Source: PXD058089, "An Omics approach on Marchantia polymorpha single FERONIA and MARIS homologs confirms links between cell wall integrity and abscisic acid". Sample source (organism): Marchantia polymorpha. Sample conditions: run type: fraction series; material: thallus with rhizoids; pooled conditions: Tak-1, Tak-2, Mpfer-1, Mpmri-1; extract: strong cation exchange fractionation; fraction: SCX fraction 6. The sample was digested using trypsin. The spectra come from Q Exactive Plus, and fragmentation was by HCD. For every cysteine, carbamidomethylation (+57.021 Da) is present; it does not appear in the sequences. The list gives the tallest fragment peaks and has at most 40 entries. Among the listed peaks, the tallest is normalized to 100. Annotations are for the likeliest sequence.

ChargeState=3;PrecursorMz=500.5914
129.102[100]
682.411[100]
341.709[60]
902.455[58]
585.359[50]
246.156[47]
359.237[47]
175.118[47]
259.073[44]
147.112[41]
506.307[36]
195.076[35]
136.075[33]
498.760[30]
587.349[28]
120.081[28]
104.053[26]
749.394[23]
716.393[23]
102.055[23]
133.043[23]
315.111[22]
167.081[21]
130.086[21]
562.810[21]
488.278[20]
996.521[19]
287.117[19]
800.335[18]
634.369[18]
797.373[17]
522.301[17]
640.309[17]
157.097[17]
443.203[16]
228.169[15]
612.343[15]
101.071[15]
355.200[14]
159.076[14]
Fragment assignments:
  147.112 y1
  585.359 y5
  682.411 y6
  341.709 y6²⁺
  996.521 y9
  498.760 y9²⁺
  562.810 y10²⁺
  612.343 y11²⁺
  129.102 y1-H2O
  130.086 y1-NH3
  259.073 b2-H2O
  640.309 b6-H2O
  800.335 b7-H2O
  102.055 a1
  315.111 internal PGC
  443.203 internal KPGC
  104.053 imm(M)
  133.043 imm(C(cam))
Assignment: EM[+15.9949]VKPGCPPEVLK
Est. probability: 99%
Other contenders: none found
Error: -0.0 ppm | Share of listed intensity explained: 52% | Cleavages seen: 6 of 12
Probably co-isolated: VGEEVEALR [z=2] - b2 157.097, y1 175.118, y3 359.237, y4 488.278, y5 587.349, y6 716.393, y8 902.455